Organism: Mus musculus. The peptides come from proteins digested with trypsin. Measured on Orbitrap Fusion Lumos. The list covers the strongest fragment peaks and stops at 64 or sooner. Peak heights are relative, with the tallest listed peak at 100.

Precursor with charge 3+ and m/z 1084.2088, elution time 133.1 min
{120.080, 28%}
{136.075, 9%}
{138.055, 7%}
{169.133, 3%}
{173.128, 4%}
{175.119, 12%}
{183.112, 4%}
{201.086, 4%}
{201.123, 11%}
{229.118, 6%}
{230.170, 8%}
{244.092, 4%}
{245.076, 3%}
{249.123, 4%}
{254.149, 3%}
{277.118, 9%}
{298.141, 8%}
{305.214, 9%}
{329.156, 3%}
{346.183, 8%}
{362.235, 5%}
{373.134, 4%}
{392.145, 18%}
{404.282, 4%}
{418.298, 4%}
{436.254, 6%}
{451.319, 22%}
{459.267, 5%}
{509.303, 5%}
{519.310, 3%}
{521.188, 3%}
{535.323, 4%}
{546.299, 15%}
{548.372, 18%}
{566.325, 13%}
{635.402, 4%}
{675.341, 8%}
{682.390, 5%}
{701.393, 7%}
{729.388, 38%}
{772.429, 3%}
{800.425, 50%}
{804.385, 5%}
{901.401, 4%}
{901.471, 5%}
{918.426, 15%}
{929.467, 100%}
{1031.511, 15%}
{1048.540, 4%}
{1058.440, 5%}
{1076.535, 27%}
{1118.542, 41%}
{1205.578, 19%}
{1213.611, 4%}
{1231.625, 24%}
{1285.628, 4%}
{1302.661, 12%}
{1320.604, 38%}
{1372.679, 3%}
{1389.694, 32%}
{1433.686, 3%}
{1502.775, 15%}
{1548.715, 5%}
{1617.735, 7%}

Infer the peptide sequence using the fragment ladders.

For the precursor at m/z 1084.2088 in charge state 3+, the neutral mass is 3249.605 Da.

y ions, from the C-terminus, starting at water plus a proton (19.018):
y1 175.119: +156.101 = R
y3 346.183: +171.064 = a gap, perhaps G + N
y4 459.267: +113.084 = L/I
y5 546.299: +87.032 = S
y6 675.341: +129.042 = E
y7 804.385: +129.044 = E
y8 918.426: +114.041 = N
y9 1031.511: +113.085 = L/I
y10 1118.542: +87.031 = S
y11 1231.625: +113.083 = L/I
y12 1302.661: +71.036 = A
y13 1389.694: +87.033 = S
y14 1502.775: +113.081 = L/I
Delta (MH+ - last y): 1747.84 = an open gap

b ladder, read from the N-terminal end, beginning with a proton (1.007):
b1 362.235: +361.228 = G with the terminal +304.21
b2 509.303: +147.068 = F
b3 566.325: +57.022 = G
b4 729.388: +163.063 = Y
b5 800.425: +71.037 = A
b6 929.467: +129.042 = E
b7 1076.535: +147.068 = F
b8 1205.578: +129.043 = E
b9 1320.604: +115.026 = D
b10 1433.686: +113.082 = L/I
b11 1548.715: +115.029 = D

Given the precursor mass, the b ion at 1548.715 and the y ion at 1502.775 break bonds that are 200.13 apart: a gap, perhaps L/I + S, or T + V

Putting the steps together: [TMTpro]-GFGYAEFEDLD(200.13 Da)LSALSLNEESL(171.064 Da)R. This is not a full sequence. Mass does not tell L from I, so L stands for either.

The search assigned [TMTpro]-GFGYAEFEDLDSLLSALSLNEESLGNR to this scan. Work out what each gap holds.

SL weighs 200.116, for the gap of 200.13.
GN weighs 171.064, for the gap of 171.064.
The peptide's calculated mass is 3249.600 Da.

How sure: almost certain, 99%
Assignments: {"F immonium": 120.080, "Y immonium": 136.075, "SL-CO internal": 173.128, "y1": 175.119, "SL-H2O internal": 183.112, "AE internal": 201.086, "SL internal": 201.123, "DL internal": 229.118, "NE internal": 244.092, "ED internal": 245.076, "EF-CO internal": 249.123, "EF internal": 277.118, "tag ion": 305.214, "y3-NH3": 329.156, "y3": 346.183, "b1": 362.235, "NEE internal": 373.134, "FED internal": 392.145, "y4": 459.267, "b2": 509.303, "EFED internal": 521.188, "y5": 546.299, "b3": 566.325, "y6": 675.341, "a4": 701.393, "b4": 729.388, "a5": 772.429, "b5": 800.425, "y7": 804.385, "y8-NH3": 901.401, "a6": 901.471, "y8": 918.426, "b6": 929.467, "y9": 1031.511, "a7": 1048.540, "b7": 1076.535, "y10": 1118.542, "b8": 1205.578, "y11-H2O": 1213.611, "y11": 1231.625, "y12-NH3": 1285.628, "y12": 1302.661, "b9": 1320.604, "y13-NH3": 1372.679, "y13": 1389.694, "b10": 1433.686, "y14": 1502.775, "b11": 1548.715, "b12-H2O": 1617.735}